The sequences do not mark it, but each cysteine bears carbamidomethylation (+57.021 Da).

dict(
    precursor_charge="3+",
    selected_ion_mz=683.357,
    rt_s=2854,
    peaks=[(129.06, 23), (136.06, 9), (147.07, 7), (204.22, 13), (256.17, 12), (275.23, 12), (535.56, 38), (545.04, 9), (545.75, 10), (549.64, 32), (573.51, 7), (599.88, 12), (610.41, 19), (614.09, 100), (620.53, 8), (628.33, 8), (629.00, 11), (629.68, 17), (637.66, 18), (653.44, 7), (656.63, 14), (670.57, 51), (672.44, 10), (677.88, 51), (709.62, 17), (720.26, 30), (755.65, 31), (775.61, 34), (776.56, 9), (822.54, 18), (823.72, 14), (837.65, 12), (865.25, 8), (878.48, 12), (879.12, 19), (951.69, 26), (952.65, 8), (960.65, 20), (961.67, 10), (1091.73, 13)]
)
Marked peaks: 614.09 is b10++ | 670.57 is b11++ | 775.61 is b6+ | 549.64 is b9++ | 755.65 is b13++ | 720.26 is b12++ | 951.69 is y9+ or b17++ | 960.65 is b8+ | 610.41 is y6+ | 822.54 is y8+ | 637.66 is y12++ | 709.62 is y7+ | 204.22 is y2+ | 275.23 is y3+ | 961.67 is b8+ isotope | 776.56 is b6+ isotope | 545.04 is y10++ | 865.25 is y16++ | 573.51 is y11++ | 147.07 is y1+
Best match: YRVQLDQGHEIVAYTAGK
Estimated confidence: secure
Modifications: none | Elemental formula: C91H142N26O28 | Intensity explained: 61% | Protein's organism: Methylorubrum extorquens | Residues whose order the peaks leave open: Y1-R2, V3-D6, Y14-T15

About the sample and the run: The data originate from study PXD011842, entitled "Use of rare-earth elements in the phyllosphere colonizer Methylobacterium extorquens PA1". Sample species: Methylorubrum extorquens PA1. Sample details: strain: PA1; material: bacterial cells. Proteins were proteolysed with trypsin. The spectra come from Orbitrap Fusion, and fragmentation was by HCD. Low-resolution MS/MS; allow 0.5 m/z on fragment masses.